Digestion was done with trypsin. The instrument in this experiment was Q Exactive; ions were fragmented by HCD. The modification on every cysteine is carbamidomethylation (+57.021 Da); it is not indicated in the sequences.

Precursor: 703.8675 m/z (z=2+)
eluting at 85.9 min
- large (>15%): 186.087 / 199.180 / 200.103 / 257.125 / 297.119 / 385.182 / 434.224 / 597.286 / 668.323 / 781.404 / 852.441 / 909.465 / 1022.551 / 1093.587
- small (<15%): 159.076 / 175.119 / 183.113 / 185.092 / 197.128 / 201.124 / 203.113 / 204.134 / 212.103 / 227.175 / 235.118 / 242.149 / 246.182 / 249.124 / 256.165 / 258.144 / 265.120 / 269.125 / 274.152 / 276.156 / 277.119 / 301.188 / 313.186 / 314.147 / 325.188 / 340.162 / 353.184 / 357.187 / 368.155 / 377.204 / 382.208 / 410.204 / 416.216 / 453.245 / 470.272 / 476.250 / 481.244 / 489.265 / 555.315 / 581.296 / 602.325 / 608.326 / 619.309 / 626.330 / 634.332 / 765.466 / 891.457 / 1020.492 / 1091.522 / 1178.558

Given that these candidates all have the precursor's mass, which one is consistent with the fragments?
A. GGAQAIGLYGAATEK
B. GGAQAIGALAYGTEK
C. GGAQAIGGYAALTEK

Answer: B
Looking at matched b and y ions, we get 9 for A, 14 for B and 9 for C.

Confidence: high, 99%
Ion assignments:
ion	m/z
y(2) +EK	276.156
y(3) +T	377.204
y(4) +G	434.224
y(5) +Y	597.286
y(6) +A	668.323
y(7) +L	781.404
y(8) +A	852.441
y(9) +G	909.465
y(10) +I	1022.551
y(11) +A	1093.587
b(3) +GGA	186.087
b(4) +Q	314.147
b(5) +A	385.182
b(8) +IGA	626.330
y(2)-H2O	258.144
y(4)-H2O	416.216
y(9)-H2O	891.457
y(12)-H2O++	602.325
b(4)-NH3	297.119
b(5)-NH3	368.155
b(6)-NH3	481.244
a(5)	357.187
GT internal	159.076
AQ internal	200.103
AIG internal	242.149
ALA internal	256.165
GAQ internal	257.125
QAI internal	313.186